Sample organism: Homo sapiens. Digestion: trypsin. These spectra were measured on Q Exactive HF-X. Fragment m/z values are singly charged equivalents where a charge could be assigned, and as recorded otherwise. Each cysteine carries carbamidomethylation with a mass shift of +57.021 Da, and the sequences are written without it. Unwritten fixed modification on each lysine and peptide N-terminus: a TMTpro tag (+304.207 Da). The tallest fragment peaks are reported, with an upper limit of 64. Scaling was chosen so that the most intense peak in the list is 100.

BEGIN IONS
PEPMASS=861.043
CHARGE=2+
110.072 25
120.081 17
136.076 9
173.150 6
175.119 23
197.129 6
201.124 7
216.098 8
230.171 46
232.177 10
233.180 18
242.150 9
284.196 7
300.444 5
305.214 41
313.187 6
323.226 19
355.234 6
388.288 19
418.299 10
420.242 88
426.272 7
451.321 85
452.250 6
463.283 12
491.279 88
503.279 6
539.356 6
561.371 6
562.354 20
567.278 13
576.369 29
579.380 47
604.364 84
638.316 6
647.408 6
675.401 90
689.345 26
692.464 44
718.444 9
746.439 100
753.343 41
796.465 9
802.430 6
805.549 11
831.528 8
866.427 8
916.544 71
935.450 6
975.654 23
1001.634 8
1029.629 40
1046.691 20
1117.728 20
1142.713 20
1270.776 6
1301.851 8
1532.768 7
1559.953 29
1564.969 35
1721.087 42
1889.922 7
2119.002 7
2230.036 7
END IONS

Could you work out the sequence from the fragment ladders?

The precursor, m/z 861.043 with charge state 2+, has neutral mass 1720.071 Da.

y-ion ladder, read starting at the C-terminus, from H2O plus a proton (19.018):
y1 451.321: +432.303 = K(+304.21)
y2 579.380: +128.059 = Q
y3 692.464: +113.084 = L/I
y4 805.549: +113.085 = L/I
y6 975.654: +170.105 = possibly A + V, or G + L/I
y7 1046.691: +71.037 = A
y8 1117.728: +71.037 = A
y10 1301.851: +184.123 = possibly A + L/I
Gap from the last y ion to MH+: 419.23 = D with the terminal +304.21

The b ladder begins at 1.007 (a proton) and is read from the N-terminus:
b1 420.242: +419.235 = D with the terminal +304.21
b2 491.279: +71.037 = A
b3 604.364: +113.085 = L/I
b4 675.401: +71.037 = A
b5 746.439: +71.038 = A
b7 916.544: +170.105 = possibly A + V, or G + L/I
b8 1029.629: +113.085 = L/I
b9 1142.713: +113.084 = L/I
b10 1270.776: +128.063 = Q
MH+ - H2O - last b ion: 432.29 = K(+304.21)

So far the sequence reads DALAA(170.105 Da)LLQK, with masses in place of the unread parts. Any L could be I.

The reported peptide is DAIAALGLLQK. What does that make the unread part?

170.105 Da is LG, whose residues add up to 170.106.
The whole peptide comes to 1720.074 Da, against 1720.071 measured.

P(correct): 0.99
Matched peaks:
m/z 242.150: internal-LQ
m/z 284.196: internal-LGL
m/z 305.214: whole tag
m/z 313.187: internal-AALG
m/z 355.234: internal-LLQ
m/z 420.242: b1
m/z 451.321: y1
m/z 463.283: a2
m/z 491.279: b2
m/z 561.371: y2-H2O
m/z 562.354: y2-NH3
m/z 576.369: a3
m/z 579.380: y2
m/z 604.364: b3
m/z 647.408: a4
m/z 675.401: b4
m/z 692.464: y3
m/z 718.444: a5
m/z 746.439: b5
m/z 805.549: y4
m/z 916.544: b7
m/z 975.654: y6
m/z 1001.634: a8
m/z 1029.629: b8
m/z 1046.691: y7
m/z 1117.728: y8
m/z 1142.713: b9
m/z 1270.776: b10
m/z 1301.851: y10
m/z 1721.087: prec